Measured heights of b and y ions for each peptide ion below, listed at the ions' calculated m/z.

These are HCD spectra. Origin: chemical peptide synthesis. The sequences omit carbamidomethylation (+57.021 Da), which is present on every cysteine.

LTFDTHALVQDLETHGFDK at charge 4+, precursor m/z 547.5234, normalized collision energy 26
[
147.1128;36 y1+,
215.1390;202 b2+,
302.1479;12 y5++,
352.6718;48 y6++,
417.1931;24 y7++,
466.2296;59 y4+,
473.7351;95 y8++,
531.2485;36 y9++,
537.2705;36 y14+++,
570.9531;131 y15+++,
595.2778;59 y10++,
603.2885;59 y5+,
609.2953;119 y16+++,
621.3117;24 b11++,
644.8120;59 y11++,
658.3182;999 y17+++,
692.0007;654 y18+++,
701.3541;59 y12++,
704.3362;95 y6+,
736.8726;107 y13++,
786.3781;36 b7+,
805.4021;71 y14++,
833.3788;107 y7+,
855.9259;48 y15++,
899.4622;12 b8+,
913.4394;107 y16++,
946.4629;36 y8+,
1061.4899;71 y9+,
1189.5483;24 y10+
]

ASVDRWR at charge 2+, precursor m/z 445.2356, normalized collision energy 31
[
159.0764;485 b2+,
175.1190;999 y1+,
316.6668;86 y4++,
361.1983;457 y2+,
366.2010;228 y5++,
373.1718;57 b4+,
409.7170;457 y6++,
517.2994;86 y3+,
529.2729;485 b5+,
632.3263;86 y4+,
715.3522;371 b6+
]

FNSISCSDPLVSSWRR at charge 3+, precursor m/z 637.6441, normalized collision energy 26
[
175.1190;30 y1+,
262.1186;190 b2+,
349.1506;110 b3+,
500.7880;390 y8++,
601.8174;60 y10++,
681.8328;170 y11++,
725.3488;999 y12++,
781.8908;230 y13++,
825.4069;629 y14++,
882.4283;110 y15++
]

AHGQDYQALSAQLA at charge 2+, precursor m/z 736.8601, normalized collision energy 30
[
203.1390;390 y2+,
209.1033;180 b2+,
266.1248;40 b3+,
331.1976;140 y3+,
394.1833;90 b4+,
400.6697;280 b7++,
402.2347;40 y4+,
436.1883;709 b8++,
492.7303;370 b9++,
509.2103;130 b5+,
536.2463;360 b10++,
571.7649;100 b11++,
635.7942;90 b12++,
672.2736;190 b6+,
692.3362;220 b13++,
800.3322;589 b7+,
871.3693;999 b8+,
984.4534;989 b9+,
1071.4854;260 b10+,
1142.5225;330 b11+,
1270.5811;519 b12+
]